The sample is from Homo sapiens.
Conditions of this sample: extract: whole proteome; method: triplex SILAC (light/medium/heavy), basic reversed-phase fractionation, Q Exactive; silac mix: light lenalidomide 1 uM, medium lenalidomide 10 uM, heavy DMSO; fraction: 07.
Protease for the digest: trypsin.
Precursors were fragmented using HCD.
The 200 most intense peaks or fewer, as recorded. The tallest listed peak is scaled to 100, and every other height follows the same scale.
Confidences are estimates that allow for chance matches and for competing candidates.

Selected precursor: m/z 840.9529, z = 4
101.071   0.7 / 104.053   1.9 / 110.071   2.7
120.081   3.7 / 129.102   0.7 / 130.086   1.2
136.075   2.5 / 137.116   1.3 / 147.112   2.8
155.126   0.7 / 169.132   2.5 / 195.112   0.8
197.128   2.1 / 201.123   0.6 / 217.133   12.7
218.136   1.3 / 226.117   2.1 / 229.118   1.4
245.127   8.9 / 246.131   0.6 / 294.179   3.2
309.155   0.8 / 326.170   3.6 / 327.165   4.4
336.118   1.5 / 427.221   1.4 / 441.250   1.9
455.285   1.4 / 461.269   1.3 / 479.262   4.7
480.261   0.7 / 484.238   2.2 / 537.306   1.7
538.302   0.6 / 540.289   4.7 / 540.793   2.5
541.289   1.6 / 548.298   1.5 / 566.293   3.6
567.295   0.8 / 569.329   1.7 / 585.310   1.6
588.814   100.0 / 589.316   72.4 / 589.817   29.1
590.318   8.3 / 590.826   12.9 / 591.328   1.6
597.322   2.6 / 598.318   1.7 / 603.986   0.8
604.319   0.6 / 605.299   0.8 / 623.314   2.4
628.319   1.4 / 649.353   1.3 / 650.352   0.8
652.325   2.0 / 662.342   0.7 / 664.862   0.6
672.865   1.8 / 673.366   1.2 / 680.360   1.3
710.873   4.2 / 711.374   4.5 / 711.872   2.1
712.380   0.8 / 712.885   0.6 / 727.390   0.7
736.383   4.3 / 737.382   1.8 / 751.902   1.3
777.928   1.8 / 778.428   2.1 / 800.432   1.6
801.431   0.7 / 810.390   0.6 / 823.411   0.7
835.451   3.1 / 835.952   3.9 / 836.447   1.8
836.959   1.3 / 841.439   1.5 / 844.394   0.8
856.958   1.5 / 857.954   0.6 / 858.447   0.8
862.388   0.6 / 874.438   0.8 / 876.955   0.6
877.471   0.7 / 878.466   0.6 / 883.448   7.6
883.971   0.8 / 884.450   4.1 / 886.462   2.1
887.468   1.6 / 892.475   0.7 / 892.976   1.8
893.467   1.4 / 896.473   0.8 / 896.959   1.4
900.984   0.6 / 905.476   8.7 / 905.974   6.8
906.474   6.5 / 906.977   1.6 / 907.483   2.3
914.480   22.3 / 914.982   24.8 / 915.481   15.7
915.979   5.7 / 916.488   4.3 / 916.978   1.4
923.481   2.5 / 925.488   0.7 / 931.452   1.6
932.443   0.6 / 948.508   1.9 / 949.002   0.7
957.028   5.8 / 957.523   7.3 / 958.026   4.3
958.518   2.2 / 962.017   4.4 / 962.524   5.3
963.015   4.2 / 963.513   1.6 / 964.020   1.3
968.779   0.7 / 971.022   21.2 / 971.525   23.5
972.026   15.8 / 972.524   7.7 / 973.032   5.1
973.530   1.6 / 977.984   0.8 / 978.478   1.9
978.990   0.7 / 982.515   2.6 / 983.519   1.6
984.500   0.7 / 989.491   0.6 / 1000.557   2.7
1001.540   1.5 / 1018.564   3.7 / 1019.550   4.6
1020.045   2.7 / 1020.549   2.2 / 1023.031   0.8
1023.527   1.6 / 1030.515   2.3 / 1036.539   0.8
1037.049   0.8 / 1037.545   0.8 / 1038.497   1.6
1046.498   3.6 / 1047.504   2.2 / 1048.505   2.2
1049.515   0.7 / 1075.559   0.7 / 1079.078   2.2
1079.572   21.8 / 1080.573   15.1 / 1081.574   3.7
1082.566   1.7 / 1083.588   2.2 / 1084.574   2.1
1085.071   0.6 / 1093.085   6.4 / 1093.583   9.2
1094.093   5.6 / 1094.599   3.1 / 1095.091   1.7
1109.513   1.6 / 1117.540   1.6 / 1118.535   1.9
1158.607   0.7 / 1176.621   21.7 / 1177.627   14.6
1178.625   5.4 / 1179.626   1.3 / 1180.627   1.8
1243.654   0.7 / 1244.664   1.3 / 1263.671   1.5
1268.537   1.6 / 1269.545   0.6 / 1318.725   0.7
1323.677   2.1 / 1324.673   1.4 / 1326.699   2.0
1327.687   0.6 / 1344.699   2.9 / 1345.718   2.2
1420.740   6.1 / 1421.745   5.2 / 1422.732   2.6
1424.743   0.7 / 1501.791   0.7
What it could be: {"DLLHSGPGKLPQTPLDTGIPFPPVFSTSSAGVK": "99%"}
Formula: C154H242N38O46; Calculated monoisotopic mass: 3359.7765 Da; Precursor mass error: +1.8 ppm; Matched intensity: 79%; Bond coverage: 21 of 32; Source protein: Lysine-specific demethylase 3B (KDM3B, Q7LBC6); Residues: 1295-1327; Stretches of unproven order: D1-L2, L3-H4, P7-K9, P11-T13, P14-L15, T17-G18, S29-V32
Peak annotations:
588.814 → y12^2
589.316 → y12^2 isotope
589.817 → y12^2 2nd isotope
914.982 → b18^2 isotope
971.525 → b19^2 isotope
914.480 → b18^2
1079.572 → y11
1176.621 → y12
971.022 → b19^2
972.026 → b19^2 2nd isotope
915.481 → b18^2 2nd isotope
1080.573 → y11 isotope
1177.627 → y12 isotope
217.133 → internal PF-CO
1093.583 → b21^2 isotope
245.127 → internal PF
905.476 → b9
590.318 → y12^2 3rd isotope
972.524 → b19^2 3rd isotope
883.448 → y9
906.474 → b9 isotope
1093.085 → b21^2
1420.740 → y14
915.979 → b18^2 3rd isotope
1094.093 → b21^2 2nd isotope
1178.625 → y12 2nd isotope
962.524 → b19-H2O^2 isotope
1421.745 → y14 isotope
479.262 → b4
540.289 → y11^2
1019.550 → b20^2
711.374 → y14^2 isotope
327.165 → internal PQT
962.017 → b19-H2O^2
736.383 → y8
710.873 → y14^2
884.450 → y9 isotope
835.952 → b16^2 isotope
1081.574 → y11 2nd isotope
120.081 → imm. F
1018.564 → b10
566.293 → b5
326.170 → internal PLD
294.179 → internal PPV
1094.599 → b21^2 3rd isotope
835.451 → b16^2
147.112 → y1
110.071 → imm. H
1020.045 → b20^2 isotope
1000.557 → b10-H2O
982.515 → y10
597.322 → internal PLDTGI
169.132 → internal PV-CO
540.793 → y11^2 isotope
623.314 → b6
907.483 → b9 2nd isotope
1020.549 → b20^2 2nd isotope
484.238 → internal PLDTG
711.872 → y14^2 2nd isotope
197.128 → internal PV
778.428 → b15^2 isotope
226.117 → internal PQ
1323.677 → y13
1084.574 → b21-NH3^2
1326.699 → b13-H2O
652.325 → internal PQTPLD
441.250 → internal FPPV
836.447 → b16^2 2nd isotope
672.865 → b13^2
737.382 → y8 isotope
777.928 → b15^2
983.519 → y10 isotope
548.298 → y6
1001.540 → b10-NH3
229.118 → b2
1324.673 → y13 isotope
427.221 → internal TPLD
649.353 → y7
1179.626 → y12 3rd isotope
218.136 → internal PF-CO isotope
461.269 → y5
130.086 → y1-NH3
673.366 → b13^2 isotope
567.295 → b5 isotope
650.352 → y7 isotope
195.112 → internal PP
309.155 → internal PQT-H2O
712.380 → y14^2 3rd isotope
605.299 → b6-H2O
101.071 → imm. Q
1424.743 → b14-NH3
662.342 → y13^2
129.102 → y1-H2O
1501.791 → y30-NH3^2
1158.607 → y12-H2O
538.302 → internal PFPPV
246.131 → internal PF isotope
201.123 → a2
1085.071 → b21-NH3^2 isotope
876.955 → b17-H2O^2